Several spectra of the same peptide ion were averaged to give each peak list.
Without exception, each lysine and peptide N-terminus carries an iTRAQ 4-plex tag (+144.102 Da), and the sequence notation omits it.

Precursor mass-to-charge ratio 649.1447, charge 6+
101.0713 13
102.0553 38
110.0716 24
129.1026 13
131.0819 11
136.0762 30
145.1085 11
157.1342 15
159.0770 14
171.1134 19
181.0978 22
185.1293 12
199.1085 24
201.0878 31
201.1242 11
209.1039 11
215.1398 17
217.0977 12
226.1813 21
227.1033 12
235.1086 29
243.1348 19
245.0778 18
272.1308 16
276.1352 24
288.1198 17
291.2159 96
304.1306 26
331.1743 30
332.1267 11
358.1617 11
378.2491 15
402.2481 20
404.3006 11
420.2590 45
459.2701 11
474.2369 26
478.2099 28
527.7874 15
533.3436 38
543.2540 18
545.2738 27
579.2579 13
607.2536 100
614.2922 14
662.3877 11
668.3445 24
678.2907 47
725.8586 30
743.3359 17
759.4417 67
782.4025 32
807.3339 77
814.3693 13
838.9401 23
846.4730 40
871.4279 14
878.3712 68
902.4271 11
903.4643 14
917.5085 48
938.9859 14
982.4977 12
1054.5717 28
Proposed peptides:
  ADM(ox)EAEAPTFQALEDFSAELIDSGHHASPEIEK (confidence 99%)
Modifications: oxidation on M3
Matched intensity: 88%
Order not fixed by the main ion series: A1-D2, P8-F16, S23-H25
Marked peaks:
101.0713 → immonium Q
102.0553 → immonium E
110.0716 → immonium H
131.0819 → internal-SA-CO
145.1085 → tag ion
157.1342 → internal-AL-CO
159.0770 → internal-SA
171.1134 → internal-PT-CO
181.0978 → internal-PT-H2O
185.1293 → internal-AL
199.1085 → internal-PT
201.0878 → internal-EA
209.1039 → internal-HA
215.1398 → internal-LE-CO
217.0977 → internal-FS-H2O
227.1033 → internal-PE
235.1086 → internal-FS
243.1348 → internal-LE
245.0778 → internal-ED
276.1352 → internal-FQ
288.1198 → internal-SAE
291.2159 → y(1)
331.1743 → b(2)
358.1617 → internal-LED
402.2481 → y(2)-H2O
420.2590 → y(2)
474.2369 → internal-PTFQ
478.2099 → b(3)
527.7874 → y(8)²⁺
533.3436 → y(3)
543.2540 → b(4)-CH4SO
545.2738 → internal-PTFQA
579.2579 → a(4)
607.2536 → b(4)
614.2922 → b(5)-CH4SO
662.3877 → y(4)
668.3445 → y(11)²⁺
678.2907 → b(5)
725.8586 → y(12)²⁺
743.3359 → b(6)-CH4SO
759.4417 → y(5)
782.4025 → y(13)²⁺
807.3339 → b(6)
814.3693 → b(7)-CH4SO
838.9401 → y(14)²⁺
846.4730 → y(6)
878.3712 → b(7)
903.4643 → y(15)²⁺
917.5085 → y(7)
938.9859 → y(16)²⁺
982.4977 → y(17)²⁺
1054.5717 → y(8)

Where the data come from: The sample under study is from Plasmodium falciparum. The experiment used HCD for fragmentation.